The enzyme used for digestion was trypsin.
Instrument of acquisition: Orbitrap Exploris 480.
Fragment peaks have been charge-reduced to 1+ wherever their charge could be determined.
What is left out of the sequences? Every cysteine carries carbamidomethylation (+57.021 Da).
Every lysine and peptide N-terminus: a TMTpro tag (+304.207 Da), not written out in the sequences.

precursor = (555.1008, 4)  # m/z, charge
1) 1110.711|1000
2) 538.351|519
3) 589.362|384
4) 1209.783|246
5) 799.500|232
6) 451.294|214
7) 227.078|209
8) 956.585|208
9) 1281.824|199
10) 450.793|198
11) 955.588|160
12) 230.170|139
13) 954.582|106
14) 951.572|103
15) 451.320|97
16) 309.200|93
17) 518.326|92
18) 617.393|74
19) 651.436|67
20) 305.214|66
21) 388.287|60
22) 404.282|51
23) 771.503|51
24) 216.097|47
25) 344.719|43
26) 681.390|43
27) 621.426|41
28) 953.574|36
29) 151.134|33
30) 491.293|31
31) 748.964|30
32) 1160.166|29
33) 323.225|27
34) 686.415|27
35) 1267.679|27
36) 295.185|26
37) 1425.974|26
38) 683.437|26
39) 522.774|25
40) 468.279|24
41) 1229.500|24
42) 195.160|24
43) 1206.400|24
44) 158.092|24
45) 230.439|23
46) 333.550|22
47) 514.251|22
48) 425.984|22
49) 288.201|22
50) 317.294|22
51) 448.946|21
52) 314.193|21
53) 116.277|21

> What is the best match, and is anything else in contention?
YKPLVATNAISK - 99%

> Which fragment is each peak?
{"451.320": "y1", "538.351": "y2", "651.436": "y3", "468.279": "b1", "450.793": "b2++", "1110.711": "b4", "1209.783": "b5", "305.214": "whole tag", "451.294": "b2++ iso1"}